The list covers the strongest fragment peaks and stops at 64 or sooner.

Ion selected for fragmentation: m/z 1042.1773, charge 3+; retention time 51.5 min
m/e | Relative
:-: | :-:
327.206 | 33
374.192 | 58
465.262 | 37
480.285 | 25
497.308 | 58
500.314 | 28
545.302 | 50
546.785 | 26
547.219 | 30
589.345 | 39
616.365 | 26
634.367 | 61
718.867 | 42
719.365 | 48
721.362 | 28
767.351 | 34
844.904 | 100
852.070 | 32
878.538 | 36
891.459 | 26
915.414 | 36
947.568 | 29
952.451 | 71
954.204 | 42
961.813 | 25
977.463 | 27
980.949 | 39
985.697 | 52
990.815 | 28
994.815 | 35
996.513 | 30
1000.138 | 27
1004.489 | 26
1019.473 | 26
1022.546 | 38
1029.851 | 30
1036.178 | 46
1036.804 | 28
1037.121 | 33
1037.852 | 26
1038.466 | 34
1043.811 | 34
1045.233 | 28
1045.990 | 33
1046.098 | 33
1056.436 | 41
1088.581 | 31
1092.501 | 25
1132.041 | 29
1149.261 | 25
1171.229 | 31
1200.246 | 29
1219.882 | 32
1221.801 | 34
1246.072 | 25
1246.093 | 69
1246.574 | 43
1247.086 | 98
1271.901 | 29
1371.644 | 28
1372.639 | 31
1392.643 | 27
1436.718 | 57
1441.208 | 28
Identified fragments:
1436.72: y(12)
718.87: y(12)²⁺
996.51: y(17)²⁺
1246.07: y(22)²⁺
1371.64: y(24)²⁺
952.45: y(25)³⁺
497.31: b(5)
634.37: b(6)
844.90: b(16)²⁺
1019.47: b(19)²⁺
1441.21: b(26)²⁺
327.21: y(3)-H2O
480.29: b(5)-NH3
616.37: b(6)-H2O
1092.50: b(20)-NH3²⁺
1036.18: precursor-H2O³⁺
719.37: y(12)²⁺ iso1
1246.57: y(22)²⁺ iso1
1247.09: y(22)²⁺ iso2
Potential peptides:
  GVIINHPDGDDVYHGVPHDYTHLEVTPK (90%)
Molecular formula: C140H206N38O44 | Precursor mass error: +1.6 ppm | Share of listed intensity explained: 36% | Bond coverage: 8 of 27 | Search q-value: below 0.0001 | Measured neutral mass: 3123.510 Da

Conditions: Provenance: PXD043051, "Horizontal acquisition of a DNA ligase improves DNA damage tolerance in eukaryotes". The sample analysed here came from Adineta vaga. Recorded for this sample: material: whole animal soluble protein extract. The digestion used trypsin. Source instrument: timsTOF Pro.